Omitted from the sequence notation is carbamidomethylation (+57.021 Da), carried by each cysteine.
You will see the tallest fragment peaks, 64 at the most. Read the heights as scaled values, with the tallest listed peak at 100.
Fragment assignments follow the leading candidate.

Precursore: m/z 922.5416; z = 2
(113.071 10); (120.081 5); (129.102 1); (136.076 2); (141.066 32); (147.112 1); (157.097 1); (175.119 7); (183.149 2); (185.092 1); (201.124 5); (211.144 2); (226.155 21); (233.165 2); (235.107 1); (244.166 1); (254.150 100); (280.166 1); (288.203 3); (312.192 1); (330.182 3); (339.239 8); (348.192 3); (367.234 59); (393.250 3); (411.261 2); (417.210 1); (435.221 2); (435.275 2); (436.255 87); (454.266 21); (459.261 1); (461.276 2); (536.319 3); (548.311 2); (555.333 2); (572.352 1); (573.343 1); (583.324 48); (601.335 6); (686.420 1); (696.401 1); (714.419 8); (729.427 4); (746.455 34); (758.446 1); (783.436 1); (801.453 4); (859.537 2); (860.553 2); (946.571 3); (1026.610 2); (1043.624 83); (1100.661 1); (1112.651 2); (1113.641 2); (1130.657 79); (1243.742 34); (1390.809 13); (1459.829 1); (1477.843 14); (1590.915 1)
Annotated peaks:
y(1) +R	175.119
y(2) +L	288.203
y(3) +F	435.275
y(4) +T	536.319
y(6) +PI	746.455
y(7) +I	859.537
y(8) +S	946.571
y(9) +P	1043.624
y(10) +S	1130.657
y(11) +I	1243.742
y(12) +F	1390.809
y(13) +S	1477.843
y(14) +L	1590.915
b(1) +[Carbamyl]-P	141.066
b(2) +L	254.150
b(3) +L	367.234
b(4) +S	454.266
b(5) +F	601.335
b(6) +I	714.419
b(7) +S	801.453
y(6)-NH3	729.427
y(10)-H2O	1112.651
y(13)-H2O	1459.829
b(4)-H2O	436.255
b(5)-H2O	583.324
b(6)-H2O	696.401
b(7)-H2O	783.436
a(1)	113.071
a(2)	226.155
a(3)	339.239
a(5)	573.343
a(6)	686.420
SP-CO internal	157.097
IP-CO internal	183.149
SP internal	185.092
LS internal	201.124
IP internal	211.144
SF internal	235.107
PIT internal	312.192
LSF-H2O internal	330.182
LSF internal	348.192
SIPI internal	411.261
SFIS internal	435.221
PITF internal	459.261
LLSF internal	461.276
imm(F)	120.081
Proposed sequence: [Carbamyl]-PLLSFISPSIPITFLR
Probability: 0.99
Modifications: carbamylation on the N-terminus
Formula: C89H142N20O22
Monoisotopic mass: 1843.0608 Da
Bonds covered: 14 of 15
Precursor neutral mass: 1843.069 Da
Order not shown by the fragments: P11-I12

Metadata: Material from Homo sapiens was analysed. Protease: trypsin. Peptide fragmentation: HCD.